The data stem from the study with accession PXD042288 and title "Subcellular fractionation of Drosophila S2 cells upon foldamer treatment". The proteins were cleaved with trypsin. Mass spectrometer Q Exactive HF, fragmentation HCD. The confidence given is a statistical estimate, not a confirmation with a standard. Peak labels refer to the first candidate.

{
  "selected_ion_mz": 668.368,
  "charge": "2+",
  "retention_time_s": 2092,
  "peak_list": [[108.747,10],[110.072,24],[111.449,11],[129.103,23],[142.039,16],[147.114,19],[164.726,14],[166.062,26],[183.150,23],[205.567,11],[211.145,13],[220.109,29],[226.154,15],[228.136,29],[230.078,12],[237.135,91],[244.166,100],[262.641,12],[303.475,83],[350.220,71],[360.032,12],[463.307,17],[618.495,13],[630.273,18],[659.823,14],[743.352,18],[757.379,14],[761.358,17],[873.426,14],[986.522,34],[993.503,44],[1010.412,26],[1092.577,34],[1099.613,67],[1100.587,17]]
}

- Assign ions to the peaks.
  y2 = 244.166 | b2 = 237.135 | b3 = 350.220 | y10 = 1099.613 | b9 = 993.503 | y9 = 986.522 | b10 = 1092.577 | Imm-H = 110.072 | y1-H2O = 129.103 | y1 = 147.114 | b4 = 463.307 | y2-H2O = 226.154 | y8 = 873.426

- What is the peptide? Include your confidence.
  VHLISENEAVPK
Estimated confidence: firm, 99%

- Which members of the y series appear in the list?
  y1, y2, y8, y9 and y10.

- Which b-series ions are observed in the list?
  b2, b3, b4, b9 and b10.

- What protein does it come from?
  Protein KTI12 homolog (EG:39E1.2, O46079), residues 32 to 43.

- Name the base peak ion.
  The identity of the m/z 244.166 peak is y2: the last 2 residues (PK), charge 1+.